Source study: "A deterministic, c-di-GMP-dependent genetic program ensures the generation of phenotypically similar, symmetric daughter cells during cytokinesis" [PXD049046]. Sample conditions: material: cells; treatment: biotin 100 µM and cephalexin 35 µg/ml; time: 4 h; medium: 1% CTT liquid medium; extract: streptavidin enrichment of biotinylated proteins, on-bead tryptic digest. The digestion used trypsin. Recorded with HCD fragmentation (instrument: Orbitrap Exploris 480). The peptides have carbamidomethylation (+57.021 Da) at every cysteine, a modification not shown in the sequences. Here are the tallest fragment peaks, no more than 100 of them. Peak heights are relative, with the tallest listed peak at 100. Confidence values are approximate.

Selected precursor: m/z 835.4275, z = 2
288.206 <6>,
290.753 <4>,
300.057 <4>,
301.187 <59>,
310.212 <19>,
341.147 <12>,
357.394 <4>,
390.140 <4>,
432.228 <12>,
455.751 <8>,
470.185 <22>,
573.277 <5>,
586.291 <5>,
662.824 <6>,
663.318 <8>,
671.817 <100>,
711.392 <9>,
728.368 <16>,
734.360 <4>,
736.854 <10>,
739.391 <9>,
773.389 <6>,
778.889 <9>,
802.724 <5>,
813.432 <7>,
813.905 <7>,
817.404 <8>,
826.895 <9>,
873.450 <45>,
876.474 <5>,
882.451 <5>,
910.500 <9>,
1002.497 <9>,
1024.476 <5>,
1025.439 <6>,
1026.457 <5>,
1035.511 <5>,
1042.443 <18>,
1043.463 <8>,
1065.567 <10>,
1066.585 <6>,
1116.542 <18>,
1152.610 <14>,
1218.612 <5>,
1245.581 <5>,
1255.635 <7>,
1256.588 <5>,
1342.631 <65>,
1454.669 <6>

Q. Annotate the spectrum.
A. {"671.817": "y13²⁺", "1342.631": "y13", "301.187": "y3", "873.450": "y9", "470.185": "int(PENE)", "310.212": "b3-H2O", "1116.542": "y11", "728.368": "y14²⁺", "432.228": "y4", "341.147": "int(PEN)", "778.889": "y15²⁺", "1002.497": "y10", "662.824": "y13-H2O²⁺", "1245.581": "y12"}

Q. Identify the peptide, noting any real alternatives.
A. ITIPENEPGSSIMPGK, probability 99%

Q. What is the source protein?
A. Fumarate hydratase class II (fumC, P95331), residues 311 to 326.

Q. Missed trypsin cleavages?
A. Missed cleavages: none.